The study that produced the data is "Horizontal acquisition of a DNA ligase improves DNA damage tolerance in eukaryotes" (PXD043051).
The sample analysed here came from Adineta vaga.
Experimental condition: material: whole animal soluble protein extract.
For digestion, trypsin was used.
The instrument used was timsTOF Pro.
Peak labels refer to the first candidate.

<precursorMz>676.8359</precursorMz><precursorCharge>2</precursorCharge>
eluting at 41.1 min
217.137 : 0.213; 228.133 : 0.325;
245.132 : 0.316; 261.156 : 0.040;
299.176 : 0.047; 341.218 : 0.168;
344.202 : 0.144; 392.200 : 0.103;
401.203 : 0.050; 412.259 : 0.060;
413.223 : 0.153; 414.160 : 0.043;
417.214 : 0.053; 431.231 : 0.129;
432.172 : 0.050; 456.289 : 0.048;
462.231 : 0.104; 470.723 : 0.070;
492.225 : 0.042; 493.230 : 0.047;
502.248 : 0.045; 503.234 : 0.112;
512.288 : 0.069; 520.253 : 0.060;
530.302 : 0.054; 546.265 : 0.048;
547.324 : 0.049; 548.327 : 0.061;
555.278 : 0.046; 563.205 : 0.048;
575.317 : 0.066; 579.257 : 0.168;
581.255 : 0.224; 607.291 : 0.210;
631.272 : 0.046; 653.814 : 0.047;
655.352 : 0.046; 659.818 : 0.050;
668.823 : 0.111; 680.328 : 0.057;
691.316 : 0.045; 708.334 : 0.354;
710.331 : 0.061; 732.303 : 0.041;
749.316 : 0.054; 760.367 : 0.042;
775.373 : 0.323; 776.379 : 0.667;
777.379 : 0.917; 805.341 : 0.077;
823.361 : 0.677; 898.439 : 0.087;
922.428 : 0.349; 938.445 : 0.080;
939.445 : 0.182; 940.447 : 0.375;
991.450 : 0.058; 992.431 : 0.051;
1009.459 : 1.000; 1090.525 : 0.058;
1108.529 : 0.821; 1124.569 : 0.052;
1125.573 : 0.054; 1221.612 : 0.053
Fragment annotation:
a(2)	217.137
b(2)	245.132
y(2)	261.156
b(3)	344.202
y(3)	392.200
int(VSVD)	401.203
b(4)-H2O	413.223
b(4)	431.231
int(DTSQ)	432.172
y(4)-NH3	503.234
b(5)-H2O	512.288
y(4)	520.253
b(5)	530.302
y(5)	607.291
y(6)-NH3	691.316
y(6)	708.334
y(7)-H2O	805.341
y(7)	823.361
y(8)	922.428
y(9)-H2O	991.450
y(9)-NH3	992.431
y(9)	1009.459
y(10)-H2O	1090.525
y(10)	1108.529
y(11)	1221.612
Candidate: MIVSVDTSQMNK - high, 99%
Modifications: none; Elemental formula: C55H97N15O20S2; Monoisotopic mass: 1351.6476 Da; Matched intensity: 51%; Bonds covered: 10 of 11; Measured neutral mass: 1351.657 Da; Order not fixed by the main ion series: N11-K12